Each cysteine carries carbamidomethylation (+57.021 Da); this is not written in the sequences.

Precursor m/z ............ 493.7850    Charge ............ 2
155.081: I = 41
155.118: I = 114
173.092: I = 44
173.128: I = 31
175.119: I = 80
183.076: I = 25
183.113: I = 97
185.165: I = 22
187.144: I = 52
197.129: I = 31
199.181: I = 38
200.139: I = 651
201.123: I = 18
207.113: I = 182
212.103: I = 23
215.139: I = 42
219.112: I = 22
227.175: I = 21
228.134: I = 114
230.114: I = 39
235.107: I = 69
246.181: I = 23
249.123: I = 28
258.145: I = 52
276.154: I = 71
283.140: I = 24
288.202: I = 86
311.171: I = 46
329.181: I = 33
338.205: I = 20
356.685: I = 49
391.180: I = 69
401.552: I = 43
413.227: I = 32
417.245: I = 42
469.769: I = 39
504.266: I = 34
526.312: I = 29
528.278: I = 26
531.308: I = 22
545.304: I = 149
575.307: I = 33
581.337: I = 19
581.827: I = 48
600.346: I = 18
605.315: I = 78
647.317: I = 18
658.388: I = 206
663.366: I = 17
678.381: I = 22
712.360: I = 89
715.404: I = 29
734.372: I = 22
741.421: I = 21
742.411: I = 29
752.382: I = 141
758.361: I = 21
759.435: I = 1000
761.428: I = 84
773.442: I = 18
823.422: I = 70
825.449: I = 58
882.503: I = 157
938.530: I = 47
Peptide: NITLQELR (prob. 99%)
Modified residues: none
Precursor error: -0.2 ppm
Intensity explained: 53%
Bonds covered: 6 of 7
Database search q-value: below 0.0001
Observed mass: 985.555 Da
Order not shown by the fragments: N1-I2
Fragment assignments:
- 175.12: y1
- 187.14: internal IT-28
- 197.13: internal IT-18
- 200.14: a2
- 215.14: internal IT
- 228.13: b2
- 288.20: y2
- 311.17: b3-18
- 329.18: b3
- 417.25: y3
- 528.28: y4-17
- 545.30: y4
- 658.39: y5
- 741.42: y6-18
- 742.41: y6-17
- 759.44: y6
Probably co-isolated: YAFTIDEK, charge 2, m/z 493.75; its peaks: b2 235.11, y2 276.15, y3 391.18, y4 504.27, y5 605.32, y6 752.38, y7 823.42

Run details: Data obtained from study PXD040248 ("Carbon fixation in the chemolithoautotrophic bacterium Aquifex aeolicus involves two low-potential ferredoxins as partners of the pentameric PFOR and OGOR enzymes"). The sample was obtained from Aquifex aeolicus. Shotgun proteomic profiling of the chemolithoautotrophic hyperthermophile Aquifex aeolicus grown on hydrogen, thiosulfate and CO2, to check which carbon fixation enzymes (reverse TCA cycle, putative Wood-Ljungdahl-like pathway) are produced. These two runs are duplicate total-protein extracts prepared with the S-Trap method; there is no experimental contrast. Experimental condition: strain: VF5; material: cells; medium: SME mineral medium with thiosulfate under H2/CO2; time: late exponential phase; extract: total protein extract (5% SDS), S-Trap digestion. Protease used: trypsin. MS2 spectra: HCD, acquired on Q Exactive.